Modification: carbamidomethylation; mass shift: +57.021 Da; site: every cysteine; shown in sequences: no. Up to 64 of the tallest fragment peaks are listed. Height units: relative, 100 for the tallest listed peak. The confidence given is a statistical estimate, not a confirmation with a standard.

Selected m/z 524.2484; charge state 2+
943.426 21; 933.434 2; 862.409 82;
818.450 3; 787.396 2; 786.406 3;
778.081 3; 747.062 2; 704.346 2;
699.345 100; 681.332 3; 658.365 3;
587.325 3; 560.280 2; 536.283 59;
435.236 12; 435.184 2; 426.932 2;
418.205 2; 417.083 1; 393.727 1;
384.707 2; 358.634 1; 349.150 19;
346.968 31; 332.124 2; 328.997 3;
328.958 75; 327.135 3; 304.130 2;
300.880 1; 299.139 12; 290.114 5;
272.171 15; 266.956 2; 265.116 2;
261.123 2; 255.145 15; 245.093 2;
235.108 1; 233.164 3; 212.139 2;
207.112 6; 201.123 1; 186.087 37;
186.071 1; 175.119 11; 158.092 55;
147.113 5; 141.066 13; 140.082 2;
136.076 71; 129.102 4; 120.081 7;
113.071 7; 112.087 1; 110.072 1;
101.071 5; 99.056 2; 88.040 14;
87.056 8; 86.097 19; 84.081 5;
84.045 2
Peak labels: 175.119 y1 +R, 272.171 y2 +P, 435.236 y3 +Y, 536.283 y4 +T, 699.345 y5 +Y, 862.409 y6 +Y, 186.087 b2 +NA, 349.150 b3 +Y, 255.145 y2-NH3, 418.205 y3-NH3, 681.332 y5-H2O, 332.124 b3-NH3, 87.056 a1, 158.092 a2, 207.112 int(AY-CO), 235.108 int(AY), 261.123 int(YP), 265.116 int(YT), 299.139 int(YY-CO), 327.135 int(YY), 112.087 imm. R-NH3, 136.076 imm. Y
Proposed peptide: NAYYTYPR
Estimated confidence: high
Mods: none | Chemical formula: C49H66N12O14 | Theoretical neutral mass: 1046.4821 Da | Share of listed intensity explained: 66% | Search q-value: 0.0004 | Observed mass: 1046.482 Da | Order taken from the database: N1-A2

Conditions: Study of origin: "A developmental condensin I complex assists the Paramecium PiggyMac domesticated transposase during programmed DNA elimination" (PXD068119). The sample under study is from Paramecium tetraurelia. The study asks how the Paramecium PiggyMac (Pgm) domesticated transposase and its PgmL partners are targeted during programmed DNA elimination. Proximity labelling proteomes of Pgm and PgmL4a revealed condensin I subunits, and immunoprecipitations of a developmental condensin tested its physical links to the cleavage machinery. Proximity-labelled proteins separated in gel; plugs destained, reduced (DTT), alkylated (IAA), trypsin digested, ZipTip desalted; nano-LC C18 98-min gradient on Q Exactive Plus, positive mode, Top20 HCD DDA. Protease used: trypsin.